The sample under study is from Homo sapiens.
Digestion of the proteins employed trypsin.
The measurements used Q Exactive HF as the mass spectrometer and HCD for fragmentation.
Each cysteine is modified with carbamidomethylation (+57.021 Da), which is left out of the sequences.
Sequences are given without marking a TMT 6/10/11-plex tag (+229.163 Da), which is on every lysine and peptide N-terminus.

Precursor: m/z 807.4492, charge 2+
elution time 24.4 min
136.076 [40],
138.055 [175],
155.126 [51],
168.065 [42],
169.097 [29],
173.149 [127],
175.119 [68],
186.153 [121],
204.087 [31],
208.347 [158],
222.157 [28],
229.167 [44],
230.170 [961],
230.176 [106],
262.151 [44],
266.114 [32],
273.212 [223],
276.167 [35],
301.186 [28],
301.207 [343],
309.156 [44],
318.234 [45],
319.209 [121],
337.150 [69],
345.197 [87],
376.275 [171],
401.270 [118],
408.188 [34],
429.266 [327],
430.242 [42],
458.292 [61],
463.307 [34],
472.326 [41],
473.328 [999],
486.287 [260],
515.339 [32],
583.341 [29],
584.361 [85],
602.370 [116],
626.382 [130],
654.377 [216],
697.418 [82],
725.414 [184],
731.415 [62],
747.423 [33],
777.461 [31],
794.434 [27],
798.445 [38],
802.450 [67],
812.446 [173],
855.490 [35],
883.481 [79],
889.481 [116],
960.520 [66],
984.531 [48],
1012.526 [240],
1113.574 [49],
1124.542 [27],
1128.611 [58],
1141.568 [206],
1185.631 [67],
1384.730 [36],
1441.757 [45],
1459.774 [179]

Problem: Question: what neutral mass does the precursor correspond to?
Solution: (m/z − 1.00728) × 2 = 1612.884 Da.

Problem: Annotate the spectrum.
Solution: y1 +K = 376.275 | y2 +P = 473.328 | y3 +E = 602.370 | y4 +E = 731.415 | y5 +A = 802.450 | y6 +S = 889.481 | y7 +A = 960.520 | y9 +PA = 1128.611 | y10 +G = 1185.631 | b1 +A = 301.207 | b2 +Q = 429.266 | b3 +G = 486.287 | b4 +P = 583.341 | b5 +A = 654.377 | b6 +A = 725.414 | b7 +S = 812.446 | b8 +A = 883.481 | b9 +E = 1012.526 | b10 +E = 1141.568 | y3-H2O = 584.361 | b7-H2O = 794.434 | b10-NH3 = 1124.542 | a1 = 273.212 | a2 = 401.270 | a3 = 458.292 | a5 = 626.382 | a6 = 697.418 | a8 = 855.490 | a9 = 984.531 | a10 = 1113.574 | parent-H2O 2+ = 798.445 | internal PA = 169.097 | intact tag = 230.170

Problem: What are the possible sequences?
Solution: AQGPAASAEEPK
Posterior probability: 99%

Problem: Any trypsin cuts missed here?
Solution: No site was missed.